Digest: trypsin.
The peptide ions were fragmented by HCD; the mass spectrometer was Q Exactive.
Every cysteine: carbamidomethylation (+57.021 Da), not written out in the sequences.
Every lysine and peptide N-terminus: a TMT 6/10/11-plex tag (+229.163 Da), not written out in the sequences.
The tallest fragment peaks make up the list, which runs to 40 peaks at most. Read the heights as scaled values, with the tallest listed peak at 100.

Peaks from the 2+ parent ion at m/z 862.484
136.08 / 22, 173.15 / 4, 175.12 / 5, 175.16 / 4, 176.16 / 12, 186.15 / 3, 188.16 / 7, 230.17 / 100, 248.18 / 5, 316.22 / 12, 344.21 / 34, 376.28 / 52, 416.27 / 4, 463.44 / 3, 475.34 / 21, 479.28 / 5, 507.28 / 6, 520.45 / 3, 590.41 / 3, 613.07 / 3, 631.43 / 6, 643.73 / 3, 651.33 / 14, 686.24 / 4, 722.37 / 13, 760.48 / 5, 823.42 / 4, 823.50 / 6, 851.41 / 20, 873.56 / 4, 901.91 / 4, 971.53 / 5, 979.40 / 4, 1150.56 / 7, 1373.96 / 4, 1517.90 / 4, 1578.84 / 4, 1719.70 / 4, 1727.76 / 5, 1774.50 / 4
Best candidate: NYSGAELEGVVK - very high
Mods: only the fixed ones; Formula: C71[13C]8H128N16[15N]2O24; Calculated mass: 1722.9558 Da; Explained intensity: 76%; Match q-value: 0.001; Order taken from the database: S3-G4
Labelled peaks: {"y(1)": 376.28, "y(2)": 475.34, "y(4)": 631.43, "y(5)": 760.48, "y(6)": 873.56, "b(1)": 344.21, "b(2)": 507.28, "b(4)": 651.33, "b(5)": 722.37, "b(6)": 851.41, "b(9)": 1150.56, "a(1)": 316.22, "a(2)": 479.28, "a(6)": 823.42, "imm. Y": 136.08, "tag ion": 230.17}